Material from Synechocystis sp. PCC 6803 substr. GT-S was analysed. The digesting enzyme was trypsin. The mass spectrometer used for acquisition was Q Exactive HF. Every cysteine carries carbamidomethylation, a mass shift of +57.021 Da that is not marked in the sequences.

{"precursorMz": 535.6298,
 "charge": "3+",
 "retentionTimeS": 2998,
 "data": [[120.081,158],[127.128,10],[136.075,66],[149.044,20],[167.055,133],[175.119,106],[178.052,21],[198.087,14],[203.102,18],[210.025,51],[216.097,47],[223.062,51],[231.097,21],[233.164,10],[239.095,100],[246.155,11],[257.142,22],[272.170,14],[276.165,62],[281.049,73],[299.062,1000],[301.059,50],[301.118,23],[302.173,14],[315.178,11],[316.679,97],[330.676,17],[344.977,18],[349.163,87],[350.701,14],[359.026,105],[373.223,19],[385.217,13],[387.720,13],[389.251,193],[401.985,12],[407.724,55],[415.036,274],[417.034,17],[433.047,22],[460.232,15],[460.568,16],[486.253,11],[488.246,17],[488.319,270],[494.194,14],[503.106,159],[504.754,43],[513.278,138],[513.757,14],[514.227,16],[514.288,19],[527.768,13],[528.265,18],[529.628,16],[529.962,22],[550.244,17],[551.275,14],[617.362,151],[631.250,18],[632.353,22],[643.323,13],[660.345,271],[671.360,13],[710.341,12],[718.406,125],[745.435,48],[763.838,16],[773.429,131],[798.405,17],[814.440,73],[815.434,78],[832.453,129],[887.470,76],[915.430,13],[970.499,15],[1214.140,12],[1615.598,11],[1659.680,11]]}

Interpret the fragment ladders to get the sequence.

The neutral mass of the precursor (m/z 535.6298, 3+) is 1603.868 Da.

y ladder, read from the C-terminal end, beginning with water plus a proton (19.018):
y1 175.119: +156.101 = R
y2 276.165: +101.046 = T
y3 389.251: +113.086 = L/I
y4 488.319: +99.068 = V
y5 617.362: +129.043 = E
y6 718.406: +101.044 = T
y7 832.453: +114.047 = N
What remains between the final y ion and the whole peptide (MH+)? 772.42 = an unread stretch

Here is the b series, read from the N-terminus and starting from a proton (1.007):
b 513.278: +512.271 = an unread stretch
b 660.345: +147.067 = F
b 773.429: +113.084 = L/I
b 887.470: +114.041 = N

Sequence with mass gaps: [512.271 Da]FLNTEVLTR. Leu and Ile weigh the same, so both are written L.

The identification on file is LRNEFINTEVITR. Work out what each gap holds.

LRNE accounts for the 512.271 gap (calc. 512.271).
Its calculated mass is 1603.868 Da, and the precursor gives 1603.868.

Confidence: firm
Fragment ions:
120.08  imm F
175.12  y1
198.09  internal NT-H2O
203.10  internal TE-CO
216.10  internal NT
231.10  internal TE
257.14  b4^2
276.17  y2
330.68  b5^2
350.70  y6-H2O^2
389.25  y3
407.72  y7-H2O^2
486.25  b8-NH3^2
488.32  y4
513.28  b4
529.63  parent-H2O^3
529.96  parent-H2O^3+i
617.36  y5
632.35  a5
643.32  b5-NH3
660.35  b5
718.41  y6
745.44  a6
773.43  b6
814.44  y7-H2O
832.45  y7
887.47  b7